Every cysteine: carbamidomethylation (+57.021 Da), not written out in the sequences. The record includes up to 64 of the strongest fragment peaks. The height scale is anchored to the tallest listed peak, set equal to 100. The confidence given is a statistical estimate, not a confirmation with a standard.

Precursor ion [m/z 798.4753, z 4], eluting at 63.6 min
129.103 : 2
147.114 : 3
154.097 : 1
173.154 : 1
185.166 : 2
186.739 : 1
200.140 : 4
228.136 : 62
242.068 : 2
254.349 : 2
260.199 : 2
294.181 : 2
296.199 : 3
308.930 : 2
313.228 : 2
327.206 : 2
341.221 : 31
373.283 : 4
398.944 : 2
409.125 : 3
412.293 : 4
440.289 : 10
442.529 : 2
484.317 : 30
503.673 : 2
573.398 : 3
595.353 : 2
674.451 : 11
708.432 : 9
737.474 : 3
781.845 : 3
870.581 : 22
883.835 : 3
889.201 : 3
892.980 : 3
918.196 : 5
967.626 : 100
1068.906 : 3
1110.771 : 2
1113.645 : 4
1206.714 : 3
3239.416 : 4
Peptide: QGIIKGLKN[Deamidated]QTQVKLNIVSCPPVTTVLIK (prob. 25%); or QGIIKGLKNQTQVKLN[Deamidated]IVSCPPVTTVLIK (prob. 25%); or QGIIKGLKNQ[Deamidated]TQVKLNIVSCPPVTTVLIK (prob. 15%); or QGIIKGLKNQTQ[Deamidated]VKLNIVSCPPVTTVLIK (prob. 15%)
Same sequence; the site is what is uncertain.
Fragment ions for the first candidate: 147.11 (y1+) | 260.20 (y2+) | 373.28 (y3+) | 573.40 (y5+) | 674.45 (y6+) | 870.58 (y8+) | 967.63 (y9+) | 484.32 (y9++) | 129.10 (y1-H2O+) | 200.14 (internal QV-CO) | 228.14 (internal QV) | 294.18 (internal PPV) | 327.21 (internal NIV) | 341.22 (internal LNI) | 412.29 (internal GIIK) | 440.29 (internal LNIV) | 595.35 (internal PPVTTV)

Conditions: Organism: Homo sapiens. The spectra were recorded with HCD fragmentation.